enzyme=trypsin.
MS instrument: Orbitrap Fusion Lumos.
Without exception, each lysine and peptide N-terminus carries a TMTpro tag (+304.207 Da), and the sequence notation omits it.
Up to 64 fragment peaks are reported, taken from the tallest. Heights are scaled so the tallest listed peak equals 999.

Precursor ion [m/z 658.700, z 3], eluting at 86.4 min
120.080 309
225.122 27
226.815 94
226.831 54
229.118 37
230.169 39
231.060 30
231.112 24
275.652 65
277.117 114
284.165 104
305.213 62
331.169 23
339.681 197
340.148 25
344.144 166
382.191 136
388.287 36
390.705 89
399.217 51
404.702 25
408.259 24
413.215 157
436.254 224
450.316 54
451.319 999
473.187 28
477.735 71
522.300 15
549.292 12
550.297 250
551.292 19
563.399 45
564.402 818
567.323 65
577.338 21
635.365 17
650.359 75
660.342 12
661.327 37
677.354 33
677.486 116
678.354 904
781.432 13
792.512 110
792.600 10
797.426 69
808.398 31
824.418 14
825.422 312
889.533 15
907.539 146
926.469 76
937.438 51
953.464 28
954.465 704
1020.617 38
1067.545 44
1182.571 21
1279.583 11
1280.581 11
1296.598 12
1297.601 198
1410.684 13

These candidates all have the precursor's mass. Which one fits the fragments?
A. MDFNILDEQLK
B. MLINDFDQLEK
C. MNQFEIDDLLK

C

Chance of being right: 99%
Identified fragments: 120.08 (immonium F); 229.12 (ID internal); 231.06 (DD internal); 277.12 (FE internal); 305.21 (tag ion); 344.14 (IDD internal); 408.26 (a1+); 436.25 (b1+); 451.32 (y1+); 473.19 (EIDD internal); 522.30 (a2+); 550.30 (b2+); 564.40 (y2+); 650.36 (a3+); 660.34 (b3-H2O+); 661.33 (b3-NH3+); 677.49 (y3+); 678.35 (b3+); 792.51 (y4+); 797.43 (a4+); 808.40 (b4-NH3+); 825.42 (b4+); 889.53 (y5-H2O+); 907.54 (y5+); 926.47 (a5+); 937.44 (b5-NH3+); 954.47 (b5+); 1020.62 (y6+); 1067.55 (b6+); 1182.57 (b7+); 1279.58 (b8-H2O+); 1280.58 (b8-NH3+); 1297.60 (b8+); 1410.68 (b9+)